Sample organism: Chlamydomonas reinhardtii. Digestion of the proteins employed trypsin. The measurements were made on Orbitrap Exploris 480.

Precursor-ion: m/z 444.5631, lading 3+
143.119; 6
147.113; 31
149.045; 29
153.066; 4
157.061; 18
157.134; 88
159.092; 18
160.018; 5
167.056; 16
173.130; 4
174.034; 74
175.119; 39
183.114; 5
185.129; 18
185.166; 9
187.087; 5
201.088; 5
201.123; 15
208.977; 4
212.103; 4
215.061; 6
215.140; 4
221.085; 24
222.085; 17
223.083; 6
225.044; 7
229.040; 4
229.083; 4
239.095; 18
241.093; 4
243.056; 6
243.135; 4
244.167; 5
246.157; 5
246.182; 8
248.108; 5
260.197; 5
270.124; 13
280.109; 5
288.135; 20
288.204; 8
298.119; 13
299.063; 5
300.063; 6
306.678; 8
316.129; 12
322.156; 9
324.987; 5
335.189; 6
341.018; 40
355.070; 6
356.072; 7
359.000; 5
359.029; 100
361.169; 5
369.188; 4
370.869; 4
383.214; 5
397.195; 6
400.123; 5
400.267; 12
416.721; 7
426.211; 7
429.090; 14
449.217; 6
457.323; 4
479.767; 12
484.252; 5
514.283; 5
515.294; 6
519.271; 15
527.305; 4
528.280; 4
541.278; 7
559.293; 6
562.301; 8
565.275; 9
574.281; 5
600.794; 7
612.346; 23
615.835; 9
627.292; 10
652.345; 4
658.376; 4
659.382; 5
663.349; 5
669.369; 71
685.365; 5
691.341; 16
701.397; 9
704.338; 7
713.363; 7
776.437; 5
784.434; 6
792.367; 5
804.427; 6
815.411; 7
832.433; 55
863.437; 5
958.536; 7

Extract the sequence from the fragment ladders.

Neutral precursor mass: 1330.667 Da, from m/z 444.5631 at charge 3+.

y series, reading in from the C-terminus, initial value water plus a proton (19.018):
y1 147.113: +128.095 = K
y2 244.167: +97.054 = P
y3 400.267: +156.100 = R
y4 515.294: +115.027 = D
y5 612.346: +97.052 = P
y6 669.369: +57.023 = G
y7 832.433: +163.064 = Y
Remaining mass between the last y ion and MH+: 499.24 = a gap (residues unknown)

Partial sequence: {499.24}YGPDRPK.

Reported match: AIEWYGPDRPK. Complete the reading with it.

AIEW accounts for the 499.24 gap (calc. 499.243).
Its calculated mass is 1330.667 Da, and the precursor gives 1330.667.

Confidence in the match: 0.99
Marked peaks:
mz,ion
147.113,y1
244.167,y2
400.267,y3
515.294,y4
612.346,y5
306.678,y5++
669.369,y6
335.189,y6++
832.433,y7
416.721,y7++
574.281,y9++
185.129,b2
652.345,y6-NH3
815.411,y7-NH3
565.275,y9-H2O++
157.134,a2
369.188,PDR internal
426.211,GPDR internal
159.092,imm(W)